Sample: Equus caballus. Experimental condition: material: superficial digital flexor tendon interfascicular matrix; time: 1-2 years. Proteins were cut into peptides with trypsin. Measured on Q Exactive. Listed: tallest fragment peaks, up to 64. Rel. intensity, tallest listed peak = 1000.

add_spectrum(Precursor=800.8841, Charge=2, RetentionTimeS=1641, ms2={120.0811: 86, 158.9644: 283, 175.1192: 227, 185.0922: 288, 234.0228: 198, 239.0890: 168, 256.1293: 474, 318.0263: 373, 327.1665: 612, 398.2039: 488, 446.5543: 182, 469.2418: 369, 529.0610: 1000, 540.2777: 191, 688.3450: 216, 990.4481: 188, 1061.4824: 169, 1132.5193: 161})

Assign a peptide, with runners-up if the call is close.
(+42.01)-AAAAAAAAAC(+57.02)AGPEMVR - firm, 99%

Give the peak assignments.
175.1192 is y1, 185.0922 is b2, 256.1293 is b3, 327.1665 is b4, 398.2039 is b5, 469.2418 is b6, 540.2777 is b7, 688.3450 is y6, 990.4481 is y9, 1061.4824 is y10, 1132.5193 is y11

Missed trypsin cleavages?
Zero missed sites.

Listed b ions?
b2, b3, b4, b5, b6 and b7.

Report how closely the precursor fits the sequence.
Referenced to the computed m/z of 800.8821, the error is +2.4 ppm.